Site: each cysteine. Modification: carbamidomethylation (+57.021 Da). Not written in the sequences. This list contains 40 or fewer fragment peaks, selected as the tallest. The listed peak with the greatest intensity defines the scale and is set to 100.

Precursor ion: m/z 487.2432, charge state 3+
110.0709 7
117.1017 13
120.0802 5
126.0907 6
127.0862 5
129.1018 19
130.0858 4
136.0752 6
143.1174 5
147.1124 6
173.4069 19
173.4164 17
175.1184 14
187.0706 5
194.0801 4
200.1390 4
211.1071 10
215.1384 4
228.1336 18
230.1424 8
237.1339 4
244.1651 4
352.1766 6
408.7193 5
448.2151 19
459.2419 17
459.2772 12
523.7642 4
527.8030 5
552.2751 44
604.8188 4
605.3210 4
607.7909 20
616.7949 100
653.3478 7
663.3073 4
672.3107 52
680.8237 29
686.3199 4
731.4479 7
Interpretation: VQEGETIEDGARR
Conf.: near certain, 99%
Molecular formula: C58H98N20O24 | Cleavages seen: 9 of 12 | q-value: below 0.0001 | Source protein: Oxidized purine nucleoside triphosphate hydrolase (NUDT1, P36639) | Measured neutral mass: 1458.708 Da
Identified fragments:
- 175.1184: y1
- 187.0706: internal EG
- 200.1390: a2
- 211.1071: b2-17
- 215.1384: internal TI
- 228.1336: b2
- 230.1424: y4^2
- 352.1766: y6^2
- 408.7193: y7^2
- 459.2419: y8^2
- 459.2772: y4
- 523.7642: y9^2
- 552.2751: y10^2
- 607.7909: y11-18^2
- 616.7949: y11^2
- 672.3107: y12-17^2
- 680.8237: y12^2
- 686.3199: y6-17

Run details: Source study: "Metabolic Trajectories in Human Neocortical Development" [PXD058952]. The biological source of the sample is Homo sapiens. The study maps metabolic rewiring during human neocortical development, following neocortex-derived neuroepithelial stem cells as they differentiate into neurons over four months with quantitative proteomics. Findings were checked in cerebro-cortical organoids and in a microdissected human neocortical specimen. Enzyme: trypsin. Acquired on Orbitrap Fusion with HCD.